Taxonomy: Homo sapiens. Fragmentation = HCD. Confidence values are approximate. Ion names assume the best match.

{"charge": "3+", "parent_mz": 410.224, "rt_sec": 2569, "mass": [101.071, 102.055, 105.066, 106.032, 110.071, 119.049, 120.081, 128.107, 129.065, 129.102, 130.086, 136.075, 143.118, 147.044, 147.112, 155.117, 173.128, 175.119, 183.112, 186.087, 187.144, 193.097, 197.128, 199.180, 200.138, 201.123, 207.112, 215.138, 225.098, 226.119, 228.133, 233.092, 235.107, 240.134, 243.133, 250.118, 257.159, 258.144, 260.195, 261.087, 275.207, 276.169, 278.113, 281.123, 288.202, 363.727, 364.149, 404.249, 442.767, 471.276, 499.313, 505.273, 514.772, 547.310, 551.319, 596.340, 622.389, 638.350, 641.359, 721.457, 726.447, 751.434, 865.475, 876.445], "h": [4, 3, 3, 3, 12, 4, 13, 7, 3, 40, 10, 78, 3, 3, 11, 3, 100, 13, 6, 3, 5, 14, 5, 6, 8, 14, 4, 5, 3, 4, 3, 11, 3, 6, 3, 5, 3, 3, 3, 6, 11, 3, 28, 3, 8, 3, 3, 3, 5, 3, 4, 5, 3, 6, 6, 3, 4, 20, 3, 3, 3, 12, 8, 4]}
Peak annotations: [(147.112, "y1 +K"), (275.207, "y2 +K"), (404.249, "y3 +E"), (551.319, "y4 +F"), (638.350, "y5 +S"), (751.434, "y6 +I"), (865.475, "y7 +N"), (514.772, "y8^2 +Y"), (201.123, "b2 +SI"), (129.102, "y1-H2O"), (130.086, "y1-NH3"), (183.112, "b2-H2O"), (173.128, "a2"), (200.138, "int(NI-CO)"), (207.112, "int(SF-CO)"), (228.133, "int(NI)"), (235.107, "int(SF)"), (240.134, "int(EK-H2O)"), (250.118, "int(YN-CO)"), (258.144, "int(EK)"), (278.113, "int(YN)"), (364.149, "int(SFE)"), (102.055, "imm. E"), (120.081, "imm. F"), (136.075, "imm. Y")]
Sequence: SIYNISFEKK
Confidence in the match: 99%
PTMs: none
Formula: C57H89N13O17
Calculated mass: 1227.6499 Da
Precursor neutral mass: 1227.650 Da